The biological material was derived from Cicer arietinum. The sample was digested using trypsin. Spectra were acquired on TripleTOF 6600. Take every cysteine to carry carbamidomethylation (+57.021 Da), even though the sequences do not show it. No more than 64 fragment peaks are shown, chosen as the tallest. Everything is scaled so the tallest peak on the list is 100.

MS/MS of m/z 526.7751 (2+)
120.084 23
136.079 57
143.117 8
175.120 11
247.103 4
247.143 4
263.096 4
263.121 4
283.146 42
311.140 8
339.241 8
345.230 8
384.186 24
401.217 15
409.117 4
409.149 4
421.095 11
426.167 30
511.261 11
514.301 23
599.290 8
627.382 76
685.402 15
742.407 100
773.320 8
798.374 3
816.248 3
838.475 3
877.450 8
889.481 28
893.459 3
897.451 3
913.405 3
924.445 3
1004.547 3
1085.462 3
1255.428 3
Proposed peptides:
#1 YFDLLPER (99%)
Modifications: none
Chemical formula: C50H73N11O14
Theoretical neutral mass: 1051.5338 Da
Precursor mass error: +1.7 ppm
Share of listed intensity explained: 72%
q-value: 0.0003
Protein match: Probable aminotransferase TAT2 (LOC101515700, A0A1S2XCL0)
Protein positions: 156-163
Taxon: Cicer arietinum
Measured neutral mass: 1051.536 Da
Labelled peaks:
y1+: 175.120
y3+: 401.217
y4+: 514.301
y5+: 627.382
y6+: 742.407
y7+: 889.481
b2+: 311.140
b3+: 426.167
y3-NH3+: 384.186
a2+: 283.146
Imm-Y: 136.079